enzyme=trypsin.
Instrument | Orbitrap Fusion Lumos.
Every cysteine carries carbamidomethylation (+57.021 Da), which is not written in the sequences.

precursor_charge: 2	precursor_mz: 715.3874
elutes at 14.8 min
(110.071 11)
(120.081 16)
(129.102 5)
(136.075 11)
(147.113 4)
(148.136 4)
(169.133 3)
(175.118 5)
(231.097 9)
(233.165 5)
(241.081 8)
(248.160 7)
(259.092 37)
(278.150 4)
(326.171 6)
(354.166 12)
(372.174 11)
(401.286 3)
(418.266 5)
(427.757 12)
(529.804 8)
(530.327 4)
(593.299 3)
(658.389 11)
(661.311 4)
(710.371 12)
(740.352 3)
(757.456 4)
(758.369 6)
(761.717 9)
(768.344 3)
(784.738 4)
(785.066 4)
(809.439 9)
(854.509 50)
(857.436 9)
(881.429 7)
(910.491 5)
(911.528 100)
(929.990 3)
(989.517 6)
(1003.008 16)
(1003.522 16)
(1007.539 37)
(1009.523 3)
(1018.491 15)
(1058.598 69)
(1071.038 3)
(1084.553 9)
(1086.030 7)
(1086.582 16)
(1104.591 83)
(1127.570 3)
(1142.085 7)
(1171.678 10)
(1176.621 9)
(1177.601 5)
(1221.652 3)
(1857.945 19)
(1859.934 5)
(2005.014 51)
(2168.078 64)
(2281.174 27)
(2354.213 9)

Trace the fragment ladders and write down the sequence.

Converting the precursor at m/z 715.3874 (2+) to neutral mass gives 1428.760 Da.

Reading from the C-terminal end, the y series starts at water plus a proton (19.018):
y1 175.118: +156.100 = R
y3 401.286: +226.168 = possibly L/I + L/I
y4 530.327: +129.041 = E
y5 658.389: +128.062 = Q
y6 757.456: +99.067 = V
y7 854.509: +97.053 = P
y8 911.528: +57.019 = G
y9 1058.598: +147.070 = F
y10 1171.678: +113.080 = L/I
MH+ exceeds the last y ion by 258.09, corresponding to possibly E + E

The b ions, taken from the N-terminus, build up from a proton (1.007):
b2 259.092: +258.085 = possibly E + E
b3 372.174: +113.082 = L/I

Reading, N- to C-terminus: [gap 258.085]LFGPVQE[gap 226.168]R (unresolved stretches are given as masses). L is written for L/I.

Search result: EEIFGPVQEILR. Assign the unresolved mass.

258.085 Da is EE, whose residues add up to 258.085.
226.168 Da is IL, whose residues add up to 226.168.
Total: 1428.761 Da calculated, 1428.760 Da from the precursor.

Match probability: 99%
Explained peaks:
911.528: y8
1058.598: y9
854.509: y7
259.092: b2
120.081: immonium F
427.757: y7 2+
354.166: b3-H2O
658.389: y5
372.174: b3
1171.678: y10
231.097: a2
529.804: y9 2+
241.081: b2-H2O
175.118: y1
530.327: y4
757.456: y6
401.286: y3
Looks chimeric with: LNSHMNALHLGSQANRLFYLALPPTVYEAVTK, 5+, precursor 714.58. Ions: y1 147.113, y2 248.160, y4 418.266, y6 710.371, b7 768.344, y7 809.439, b8 881.429, y8 910.491, y9 1007.539, b9 1018.491, y10 1104.591, b17 1857.945, b18 2005.014, b19 2168.078, b20 2281.174